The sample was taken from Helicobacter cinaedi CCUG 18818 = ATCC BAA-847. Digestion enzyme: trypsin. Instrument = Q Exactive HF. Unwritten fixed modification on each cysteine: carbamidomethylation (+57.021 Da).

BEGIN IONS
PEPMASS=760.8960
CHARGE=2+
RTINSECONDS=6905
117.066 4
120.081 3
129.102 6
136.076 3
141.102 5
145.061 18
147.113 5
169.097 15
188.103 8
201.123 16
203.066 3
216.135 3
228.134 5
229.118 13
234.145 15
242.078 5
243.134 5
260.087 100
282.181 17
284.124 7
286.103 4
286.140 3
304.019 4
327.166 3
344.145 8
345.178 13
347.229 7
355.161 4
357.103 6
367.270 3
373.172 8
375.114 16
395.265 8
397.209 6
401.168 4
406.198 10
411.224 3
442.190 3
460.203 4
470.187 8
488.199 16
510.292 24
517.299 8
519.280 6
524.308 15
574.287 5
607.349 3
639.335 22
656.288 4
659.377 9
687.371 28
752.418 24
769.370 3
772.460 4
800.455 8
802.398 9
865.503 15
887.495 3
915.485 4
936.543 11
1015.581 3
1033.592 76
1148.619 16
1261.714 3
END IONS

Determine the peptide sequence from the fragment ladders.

The precursor m/z of 760.8960 at charge 2+ translates to a neutral mass of 1519.777 Da.

y ions: C-terminus first, starting mass water plus a proton (19.018):
y1 147.113: +128.095 = K
y2 234.145: +87.032 = S
y3 347.229: +113.084 = L/I
y4 510.292: +163.063 = Y
y5 639.335: +129.043 = E
y6 752.418: +113.083 = L/I
y7 865.503: +113.085 = L/I
y8 936.543: +71.040 = A
y9 1033.592: +97.049 = P
y10 1148.619: +115.027 = D
y11 1261.714: +113.095 = L/I
Interval from the last y ion to the full peptide (MH+): 259.07 = a stretch of undetermined residues

Series: b; read from: N-terminus; start: a proton (1.007):
b2 145.061: +144.054 = perhaps G + S (order unknown)
b3 260.087: +115.026 = D
b4 373.172: +113.085 = L/I
b5 488.199: +115.027 = D
b7 656.288: +168.089 = perhaps A + P (order unknown)
b8 769.370: +113.082 = L/I

That gives (144.054 Da)DLDPALLEYLSK; these steps do not settle the rest. L stands for leucine or isoleucine, which have the same mass.

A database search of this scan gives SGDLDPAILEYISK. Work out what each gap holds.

144.054 = SG (calculated 144.053)
Its calculated mass is 1519.777 Da, and the precursor gives 1519.777.

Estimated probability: 0.99
Assignments: b3 (260.087), y9 (1033.592), int PAILEY (687.371), y4 (510.292), y6 (752.418), y5 (639.335), b2 (145.061), int PAI (282.181), b5 (488.199), y10 (1148.619), int IS (201.123), y2 (234.145), int PAILE (524.308), int PA (169.097), y7 (865.503), int DL (229.118), a4 (345.178), y8 (936.543), int LEY (406.198), b4 (373.172), b5-H2O (470.187), int DLD (344.145), y9++ (517.299), int PAIL (395.265), y3 (347.229), int DPA (284.124), int ILEY (519.280), y1-H2O (129.102), int LDPA (397.209), int PA-CO (141.102), b3-H2O (242.078), int LE (243.134), y1 (147.113), a2 (117.066), a5 (460.203), int GDLD (401.168), b7 (656.288), b4-H2O (355.161), b8 (769.370), y9-H2O (1015.581), y11 (1261.714), int GDL (286.140), y2-H2O (216.135), immonium Y (136.076)